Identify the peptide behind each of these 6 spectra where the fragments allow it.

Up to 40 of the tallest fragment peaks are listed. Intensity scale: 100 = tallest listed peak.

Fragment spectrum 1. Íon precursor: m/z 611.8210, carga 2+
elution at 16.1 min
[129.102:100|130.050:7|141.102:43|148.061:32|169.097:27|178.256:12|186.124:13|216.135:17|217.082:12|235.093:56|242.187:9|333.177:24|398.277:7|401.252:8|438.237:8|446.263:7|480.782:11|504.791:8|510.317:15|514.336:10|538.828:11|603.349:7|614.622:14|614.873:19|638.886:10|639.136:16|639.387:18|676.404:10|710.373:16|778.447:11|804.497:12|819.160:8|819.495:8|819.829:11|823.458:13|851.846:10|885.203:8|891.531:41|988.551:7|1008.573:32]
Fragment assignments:
a2 129.102
y1-18 130.050
y1 148.061
y2-18 217.082
y2 235.093
b4 398.277
b8^2 438.237
b9 988.551
Candidate peptides: {"VGKLKSM(+15.99)DLSE": "probable"}
Error: -0.0 ppm | Protein: RNA cytidine acetyltransferase (NAT10, Q9H0A0) | Organism: Homo sapiens | Observed mass: 1221.627 Da | Stretches of unproven order: V1-L4, K5-D8

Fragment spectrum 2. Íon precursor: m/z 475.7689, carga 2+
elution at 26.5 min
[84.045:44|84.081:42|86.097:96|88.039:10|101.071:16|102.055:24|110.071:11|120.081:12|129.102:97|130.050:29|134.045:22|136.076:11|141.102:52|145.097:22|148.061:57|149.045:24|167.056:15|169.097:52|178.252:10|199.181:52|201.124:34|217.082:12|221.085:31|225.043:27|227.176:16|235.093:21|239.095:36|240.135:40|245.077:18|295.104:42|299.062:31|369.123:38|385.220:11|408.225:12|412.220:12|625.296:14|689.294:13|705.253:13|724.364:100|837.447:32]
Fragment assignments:
immonium E-18 84.045
immonium L/I 86.097
immonium E 102.055
y1-18 130.050
immonium Y 136.076
y1 148.061
a2 199.181
b2 227.176
y5 625.296
y6 724.364
y7 837.447
Candidate peptides: {"LLVRYGTE": "secure"}
Error: -0.0 ppm | Protein: Acyl-CoA dehydrogenase family member 10 (ACAD10, Q6JQN1) | Organism: Homo sapiens | Observed mass: 949.523 Da | Stretches of unproven order: R4-T7

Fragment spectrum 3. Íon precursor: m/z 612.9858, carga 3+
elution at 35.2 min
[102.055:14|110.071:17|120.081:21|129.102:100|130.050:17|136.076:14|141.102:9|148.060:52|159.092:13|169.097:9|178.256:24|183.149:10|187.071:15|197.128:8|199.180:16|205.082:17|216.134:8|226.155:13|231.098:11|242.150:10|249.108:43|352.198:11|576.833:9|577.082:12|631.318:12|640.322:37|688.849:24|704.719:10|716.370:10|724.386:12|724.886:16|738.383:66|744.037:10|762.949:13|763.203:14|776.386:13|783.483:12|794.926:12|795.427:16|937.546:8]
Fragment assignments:
immonium E 102.055
immonium H 110.071
immonium F 120.081
y1-18 130.050
internal-AP-28 141.102
y1 148.060
internal-AP 169.097
b2-18 197.128
y2-18 231.098
y2 249.108
b3 352.198
b11-18^2 631.318
b11^2 640.322
b12^2 688.849
b13^2 738.383
b14^2 794.926
b14^2 13C 795.427
Candidate peptides: {"TLHFDHAVRMAPVITE": "probable"}
Error: +0.2 ppm | Protein: U3 small nucleolar ribonucleoprotein protein MPP10 (MPHOSPH10, O00566) | Organism: Homo sapiens | Observed mass: 1835.936 Da | Stretches of unproven order: T1-H3, F4-A11

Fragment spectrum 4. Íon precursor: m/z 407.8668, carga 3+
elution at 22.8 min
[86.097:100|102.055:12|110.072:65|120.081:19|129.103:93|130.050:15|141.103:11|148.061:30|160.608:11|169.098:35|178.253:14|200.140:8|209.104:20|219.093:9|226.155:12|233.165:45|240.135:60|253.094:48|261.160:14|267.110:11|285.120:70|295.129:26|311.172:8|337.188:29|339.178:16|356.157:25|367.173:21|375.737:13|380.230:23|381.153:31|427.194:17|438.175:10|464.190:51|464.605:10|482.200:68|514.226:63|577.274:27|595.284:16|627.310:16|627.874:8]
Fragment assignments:
immonium L/I 86.097
immonium E 102.055
immonium H 110.072
y1-18 130.050
y1 148.061
internal-AH 209.104
b2 253.094
y2-18 267.110
y2 285.120
y3 356.157
internal-HQT 367.173
b3 381.153
y4 427.194
b4-18 464.190
b4 482.200
y5 514.226
b5-18 577.274
b5 595.284
y6 627.310
Candidate peptides: {"DHQTLLSAAHE": "secure"}
Error: +0.0 ppm | Protein: Ribosome biogenesis protein NOP53 (NOP53, Q9NZM5) | Organism: Homo sapiens | Observed mass: 1220.579 Da | Stretches of unproven order: D1-H2

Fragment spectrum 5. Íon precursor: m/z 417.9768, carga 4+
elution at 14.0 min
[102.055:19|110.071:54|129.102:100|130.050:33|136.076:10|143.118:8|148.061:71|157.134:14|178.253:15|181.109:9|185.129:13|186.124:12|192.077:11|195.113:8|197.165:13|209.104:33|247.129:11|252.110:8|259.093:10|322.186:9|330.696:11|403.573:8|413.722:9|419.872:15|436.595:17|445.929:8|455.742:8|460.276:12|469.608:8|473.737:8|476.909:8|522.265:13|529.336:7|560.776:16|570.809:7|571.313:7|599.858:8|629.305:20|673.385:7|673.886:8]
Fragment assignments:
immonium E 102.055
immonium H 110.071
y1-18 130.050
y1 148.061
y2-18 259.093
precursor-17^4 413.722
y11^3 419.872
y10^2 560.776
y11^2 629.305
Candidate peptides: {"KIAVHC(+57.02)TVRGAKAEE": "uncertain"}
Observed mass: 1667.878 Da

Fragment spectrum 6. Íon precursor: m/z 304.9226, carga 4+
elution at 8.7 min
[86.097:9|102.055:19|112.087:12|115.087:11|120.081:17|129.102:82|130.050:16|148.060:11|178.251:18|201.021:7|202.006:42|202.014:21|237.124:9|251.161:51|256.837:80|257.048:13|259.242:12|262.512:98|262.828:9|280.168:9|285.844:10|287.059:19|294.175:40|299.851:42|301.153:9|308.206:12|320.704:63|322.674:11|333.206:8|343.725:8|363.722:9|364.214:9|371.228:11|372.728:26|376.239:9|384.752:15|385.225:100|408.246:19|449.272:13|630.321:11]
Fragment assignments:
immonium L/I 86.097
immonium E 102.055
immonium R-17 112.087
y1-18 130.050
y1 148.060
b3^2 237.124
b4^2 301.153
y6-18^2 363.722
y6-17^2 364.214
y6^2 372.728
Candidate peptides: {"RC(+57.02)RQALRKE": "probable"}
Error: -0.5 ppm | Protein: pre-rRNA 2'-O-ribose RNA methyltransferase FTSJ3 (FTSJ3, Q8IY81) | Organism: Homo sapiens | Observed mass: 1215.661 Da | Stretches of unproven order: R1-R3, A5-K8

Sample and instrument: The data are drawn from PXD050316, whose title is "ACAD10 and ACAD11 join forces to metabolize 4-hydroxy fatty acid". Sample organism: Homo sapiens. Experimental condition: material: cell lysate affinity pull-down; extract: anti-HA pull-down. Enzyme: Glu-C. Mass spectrometer Orbitrap Fusion Lumos, fragmentation HCD.